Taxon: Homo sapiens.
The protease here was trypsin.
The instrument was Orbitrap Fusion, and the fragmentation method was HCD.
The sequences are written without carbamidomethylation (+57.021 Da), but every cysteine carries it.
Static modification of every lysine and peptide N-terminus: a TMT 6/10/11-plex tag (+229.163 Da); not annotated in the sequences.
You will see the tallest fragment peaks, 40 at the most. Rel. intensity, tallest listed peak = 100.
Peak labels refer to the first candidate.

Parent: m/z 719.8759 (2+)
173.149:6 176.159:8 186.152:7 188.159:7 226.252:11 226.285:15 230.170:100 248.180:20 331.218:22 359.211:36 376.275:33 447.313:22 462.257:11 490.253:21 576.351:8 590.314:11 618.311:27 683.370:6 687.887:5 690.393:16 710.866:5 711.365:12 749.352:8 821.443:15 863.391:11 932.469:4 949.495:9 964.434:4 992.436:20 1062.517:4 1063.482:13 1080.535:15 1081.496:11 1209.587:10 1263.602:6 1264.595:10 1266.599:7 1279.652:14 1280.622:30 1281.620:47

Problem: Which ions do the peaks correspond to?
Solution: 230.170 whole tag | 331.218 a1 | 359.211 b1 | 376.275 y1 | 447.313 y2 | 462.257 a2 | 490.253 b2 | 576.351 y3 | 590.314 a3 | 618.311 b3 | 690.393 y4 | 710.866 precursor-H2O 2+ | 711.365 precursor-NH3 2+ | 749.352 b4 | 821.443 y5 | 863.391 b5 | 932.469 y6-NH3 | 949.495 y6 | 992.436 b6 | 1062.517 y7-H2O | 1063.482 b7 | 1080.535 y7

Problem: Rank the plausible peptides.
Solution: EMQMNEAK (prob. 99%)

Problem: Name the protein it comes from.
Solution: Autophagy-related protein 16-1 (ATG16L1, Q676U5), residues 123 to 130.

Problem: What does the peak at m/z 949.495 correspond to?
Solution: That peak, m/z 949.495, is y6: the last 6 residues (QMNEAK), charge 1+.

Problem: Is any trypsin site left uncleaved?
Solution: No missed sites.

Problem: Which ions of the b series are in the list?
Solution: b1, b2, b3, b4, b5, b6 and b7.